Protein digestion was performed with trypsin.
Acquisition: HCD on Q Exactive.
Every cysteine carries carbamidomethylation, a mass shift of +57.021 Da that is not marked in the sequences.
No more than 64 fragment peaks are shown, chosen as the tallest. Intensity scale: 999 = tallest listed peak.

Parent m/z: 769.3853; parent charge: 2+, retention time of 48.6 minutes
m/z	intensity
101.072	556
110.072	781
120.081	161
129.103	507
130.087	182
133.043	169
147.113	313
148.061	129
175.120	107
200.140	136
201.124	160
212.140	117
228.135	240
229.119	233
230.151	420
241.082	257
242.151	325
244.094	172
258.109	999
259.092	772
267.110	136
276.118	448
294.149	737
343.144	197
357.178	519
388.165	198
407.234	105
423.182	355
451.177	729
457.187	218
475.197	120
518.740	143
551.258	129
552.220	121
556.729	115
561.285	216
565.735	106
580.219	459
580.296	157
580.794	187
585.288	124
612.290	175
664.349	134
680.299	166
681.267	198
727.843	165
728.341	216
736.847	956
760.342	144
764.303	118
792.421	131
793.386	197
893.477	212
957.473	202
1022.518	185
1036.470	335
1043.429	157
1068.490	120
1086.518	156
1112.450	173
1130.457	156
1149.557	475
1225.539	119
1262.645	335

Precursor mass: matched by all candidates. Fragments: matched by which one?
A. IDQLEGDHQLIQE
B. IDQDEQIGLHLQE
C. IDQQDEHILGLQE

A

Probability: 98%
Labelled peaks: imm(Q) at 101.072 | imm(H) at 110.072 | y1 at 148.061 | a2 at 201.124 | b2 at 229.119 | y2-H2O at 258.109 | y2-NH3 at 259.092 | y2 at 276.118 | b3 at 357.178 | b9++ at 518.740 | b9 at 1036.470 | y9 at 1068.490 | b10 at 1149.557 | b11 at 1262.645